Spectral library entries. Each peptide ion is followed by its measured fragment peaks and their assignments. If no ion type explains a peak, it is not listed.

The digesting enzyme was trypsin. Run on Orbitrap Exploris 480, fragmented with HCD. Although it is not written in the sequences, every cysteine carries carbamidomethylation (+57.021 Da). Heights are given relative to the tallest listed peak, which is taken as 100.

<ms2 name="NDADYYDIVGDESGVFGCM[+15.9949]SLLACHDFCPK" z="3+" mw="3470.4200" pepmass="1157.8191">
<masses>120.08 129.10 136.08 147.11 202.08 230.08 244.16 301.11 392.18 404.20 416.14 442.16 562.17 579.20 666.29 803.34 857.30 963.38 1034.40 1052.44 1147.49 1201.99 1347.61 1647.70 1711.67 1794.78</masses>
<heights>31 31 87 20 17 100 49 52 14 19 73 34 18 29 19 23 16 32 61 17 40 25 29 20 20 23</heights>
<ann>"Imm-F" "y1-H2O" "Imm-Y" "y1" "a2" "b2" "y2" "b3" "internal-YDI" "y3" "b4" "internal-DYY" "b5-NH3" "b5" "y5" "y6" "b7" "y7" "y8" "b9-NH3" "y9" "y21++" "y11" "y14-CH4SO" "y14" "y15-CH4SO"</ann>
</ms2>
Reliability: confident, 99%

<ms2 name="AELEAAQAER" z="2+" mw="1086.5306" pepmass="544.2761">
<masses>112.09 157.11 158.09 173.09 175.12 201.09 287.13 304.16 314.17 375.20 503.26 574.29 645.33 774.37 887.45</masses>
<heights>18 4 22 25 100 34 9 76 7 4 6 16 32 26 21</heights>
<ann>"Imm-R-NH3" "y1-H2O" "y1-NH3" "a2" "y1" "b2" "y2-NH3" "y2" "b3" "y3" "y4" "y5" "y6" "y7" "y8"</ann>
</ms2>
Reliability: fairly confident, 90%